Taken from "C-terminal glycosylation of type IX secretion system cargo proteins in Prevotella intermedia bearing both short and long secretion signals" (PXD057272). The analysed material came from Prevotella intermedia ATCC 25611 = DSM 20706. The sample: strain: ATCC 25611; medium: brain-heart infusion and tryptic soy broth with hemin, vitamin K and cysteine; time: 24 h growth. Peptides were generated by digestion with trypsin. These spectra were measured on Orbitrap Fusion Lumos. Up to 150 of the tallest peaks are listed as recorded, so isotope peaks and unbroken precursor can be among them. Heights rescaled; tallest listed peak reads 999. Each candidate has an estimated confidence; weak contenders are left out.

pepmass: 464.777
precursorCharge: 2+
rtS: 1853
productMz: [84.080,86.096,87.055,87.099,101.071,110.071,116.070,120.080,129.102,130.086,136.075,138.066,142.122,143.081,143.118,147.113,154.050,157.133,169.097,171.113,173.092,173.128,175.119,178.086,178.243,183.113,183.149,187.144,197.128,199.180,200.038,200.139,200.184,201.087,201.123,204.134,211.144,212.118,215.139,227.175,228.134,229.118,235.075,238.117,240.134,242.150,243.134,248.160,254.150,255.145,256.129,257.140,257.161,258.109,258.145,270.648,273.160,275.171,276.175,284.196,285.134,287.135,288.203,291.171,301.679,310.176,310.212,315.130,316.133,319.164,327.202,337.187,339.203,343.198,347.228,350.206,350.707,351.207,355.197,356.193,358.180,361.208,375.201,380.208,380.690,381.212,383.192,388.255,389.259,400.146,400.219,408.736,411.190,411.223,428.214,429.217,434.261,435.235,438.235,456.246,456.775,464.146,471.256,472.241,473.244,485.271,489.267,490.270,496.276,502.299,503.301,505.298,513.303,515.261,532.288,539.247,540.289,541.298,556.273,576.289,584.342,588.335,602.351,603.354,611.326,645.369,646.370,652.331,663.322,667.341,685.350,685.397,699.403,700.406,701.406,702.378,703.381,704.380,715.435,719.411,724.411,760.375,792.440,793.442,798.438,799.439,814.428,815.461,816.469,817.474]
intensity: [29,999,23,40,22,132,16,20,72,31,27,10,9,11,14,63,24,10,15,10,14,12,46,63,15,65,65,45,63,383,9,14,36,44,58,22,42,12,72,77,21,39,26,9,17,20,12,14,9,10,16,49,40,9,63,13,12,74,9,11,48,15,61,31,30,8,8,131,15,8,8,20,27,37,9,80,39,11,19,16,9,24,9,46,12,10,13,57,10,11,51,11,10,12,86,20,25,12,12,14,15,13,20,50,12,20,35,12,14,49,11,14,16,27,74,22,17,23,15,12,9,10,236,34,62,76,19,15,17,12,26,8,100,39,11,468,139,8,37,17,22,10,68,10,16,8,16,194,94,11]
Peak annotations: 147.113 (y_1 +K), 275.171 (y_2 +Q), 388.255 (y_3 +L), 502.299 (y_4 +N), 702.378 (y_6 +GE[Methyl]), 815.461 (y_7 +L), 227.175 (b_2 +IL), 284.196 (b_3 +G), 541.298 (b_5 +E[Methyl]N), 129.102 (y_1-H2O), 130.086 (y_1-NH3), 257.161 (y_2-H2O), 258.145 (y_2-NH3), 485.271 (y_4-NH3), 685.350 (y_6-NH3), 798.438 (y_7-NH3), 199.180 (a_2), 513.303 (a_5), 143.118 (int. LG-CO), 171.113 (int. LG), 173.092 (int. GE[Methyl]-CO), 200.139 (int. NL-CO), 201.087 (int. GE[Methyl]), 228.134 (int. NL), 242.150 (int. LQ), 258.109 (int. E[Methyl]N), 315.130 (int. GE[Methyl]N), 356.193 (int. NLQ), 428.214 (int. LGE[Methyl]N), 84.080 (imm. K-NH3), 86.096 (imm. L/I), 87.055 (imm. N), 101.071 (imm. Q), 87.099 (imm. L/I 13C), 200.184 (a_2 13C), 276.175 (y_2 13C), 316.133 (int. GE[Methyl]N 13C), 389.259 (y_3 13C), 429.217 (int. LGE[Methyl]N 13C), 503.301 (y_4 13C), 703.381 (y_6 13C), 704.380 (y_6 13C2), 799.439 (y_7-NH3 13C), 816.469 (y_7 13C), 817.474 (y_7 13C2)
Rank 1: ILGE[Methyl]NLQK (probable, 90%)
Mods: methylation on E4
Chemical formula: C41H73N11O13
Monoisotopic mass: 927.5389 Da
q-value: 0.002
Observed mass: 927.539 Da
Order not fixed by the main ion series: none